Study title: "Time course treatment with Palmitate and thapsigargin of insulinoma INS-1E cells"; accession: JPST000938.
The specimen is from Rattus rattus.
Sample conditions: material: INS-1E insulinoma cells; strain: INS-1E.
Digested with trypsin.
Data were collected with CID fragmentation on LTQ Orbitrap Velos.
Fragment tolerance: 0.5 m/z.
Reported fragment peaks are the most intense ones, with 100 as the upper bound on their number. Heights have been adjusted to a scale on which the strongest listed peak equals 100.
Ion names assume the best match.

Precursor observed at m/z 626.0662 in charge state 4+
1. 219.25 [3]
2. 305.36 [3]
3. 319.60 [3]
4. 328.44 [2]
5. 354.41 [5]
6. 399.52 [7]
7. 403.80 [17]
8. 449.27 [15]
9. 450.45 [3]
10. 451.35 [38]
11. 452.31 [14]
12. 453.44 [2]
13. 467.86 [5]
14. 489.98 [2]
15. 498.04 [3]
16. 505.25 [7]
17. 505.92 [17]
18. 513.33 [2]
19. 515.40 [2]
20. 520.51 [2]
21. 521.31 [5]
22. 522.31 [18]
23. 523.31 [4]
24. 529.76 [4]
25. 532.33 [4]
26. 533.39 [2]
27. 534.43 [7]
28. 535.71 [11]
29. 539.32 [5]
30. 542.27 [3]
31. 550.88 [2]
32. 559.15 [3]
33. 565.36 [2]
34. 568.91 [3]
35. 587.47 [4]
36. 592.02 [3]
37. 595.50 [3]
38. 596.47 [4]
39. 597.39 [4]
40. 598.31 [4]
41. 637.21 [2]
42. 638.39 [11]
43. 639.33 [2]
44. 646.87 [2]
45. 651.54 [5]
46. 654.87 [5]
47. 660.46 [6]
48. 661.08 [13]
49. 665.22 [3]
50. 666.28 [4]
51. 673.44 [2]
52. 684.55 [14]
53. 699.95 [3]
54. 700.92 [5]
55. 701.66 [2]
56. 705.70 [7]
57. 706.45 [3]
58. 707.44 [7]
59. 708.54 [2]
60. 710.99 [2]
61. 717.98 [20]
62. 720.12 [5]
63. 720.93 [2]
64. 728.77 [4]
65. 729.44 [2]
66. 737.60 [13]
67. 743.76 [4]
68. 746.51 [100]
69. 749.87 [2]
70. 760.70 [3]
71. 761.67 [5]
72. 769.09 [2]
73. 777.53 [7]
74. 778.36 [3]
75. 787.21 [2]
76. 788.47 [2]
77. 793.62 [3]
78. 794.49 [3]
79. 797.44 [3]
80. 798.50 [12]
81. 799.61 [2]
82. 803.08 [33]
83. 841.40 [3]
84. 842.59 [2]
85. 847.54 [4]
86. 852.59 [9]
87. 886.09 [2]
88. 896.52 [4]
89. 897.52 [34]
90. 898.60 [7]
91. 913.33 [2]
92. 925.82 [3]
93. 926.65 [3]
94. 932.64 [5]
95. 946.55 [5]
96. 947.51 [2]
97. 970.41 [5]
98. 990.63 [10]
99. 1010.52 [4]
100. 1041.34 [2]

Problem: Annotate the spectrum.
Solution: b5++ (449.27), y1 (451.35), b6++ (505.92), b2-H2O (521.31), y2 (522.31), y2 13C (523.31), y11+++ (535.71), b2 (539.32), b3 (638.39), b3 13C (639.33), y9++ (717.98), y10-H2O++ (737.60), y10++ (746.51), b4 (798.50), b4 13C (799.61), y11++ (803.08), y12++ (852.59), b5 (897.52), b5 13C (898.60), b14++ (990.63), b6 (1010.52)

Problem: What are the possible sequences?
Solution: (itraq8)-FSVC(cam)VLGDQQHC(cam)DEAK(itraq8)
Certainty: 99%
Competing matches: nothing close

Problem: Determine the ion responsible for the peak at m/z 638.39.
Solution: Assignment for m/z 638.39: b3, i.e. the first 3 residues (FSV), charge 1+.

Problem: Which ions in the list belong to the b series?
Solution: b2, b3, b4, b5, b6 and b14.

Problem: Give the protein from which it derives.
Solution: Large ribosomal subunit protein uL1 (Rpl10a, P62907, Rattus norvegicus), residues 63 to 78; the same sequence is also encoded elsewhere (other genes: 3).

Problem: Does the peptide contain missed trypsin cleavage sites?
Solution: None.